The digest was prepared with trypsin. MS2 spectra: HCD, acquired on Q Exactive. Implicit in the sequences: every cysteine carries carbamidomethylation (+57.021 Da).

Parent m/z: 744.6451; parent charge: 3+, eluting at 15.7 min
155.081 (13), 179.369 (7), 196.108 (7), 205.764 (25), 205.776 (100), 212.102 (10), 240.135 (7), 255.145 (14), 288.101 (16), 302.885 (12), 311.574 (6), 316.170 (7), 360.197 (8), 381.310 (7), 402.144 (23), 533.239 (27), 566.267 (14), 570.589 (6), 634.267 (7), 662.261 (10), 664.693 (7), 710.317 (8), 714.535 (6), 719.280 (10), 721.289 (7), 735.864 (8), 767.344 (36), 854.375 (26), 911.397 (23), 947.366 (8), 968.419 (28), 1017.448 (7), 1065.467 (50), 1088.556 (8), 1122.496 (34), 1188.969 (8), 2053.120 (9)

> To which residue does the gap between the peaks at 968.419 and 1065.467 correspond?
Gap: 97.048 | Match: proline (P) | Residue mass: 97.053

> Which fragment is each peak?
155.081	internal-GP
212.102	internal-GGP
288.101	b2
402.144	b4
533.239	y13++
566.267	y6
634.267	a6
662.261	b6
710.317	y8
719.280	b7
767.344	y9
854.375	y10
911.397	y11
947.366	b10
968.419	y12
1065.467	y13
1122.496	y14

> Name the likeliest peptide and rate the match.
- [Delta:H(2)C(2)]-NM[Oxidation]GGPYGGGNYGPGGSGGSGGYGGR - strong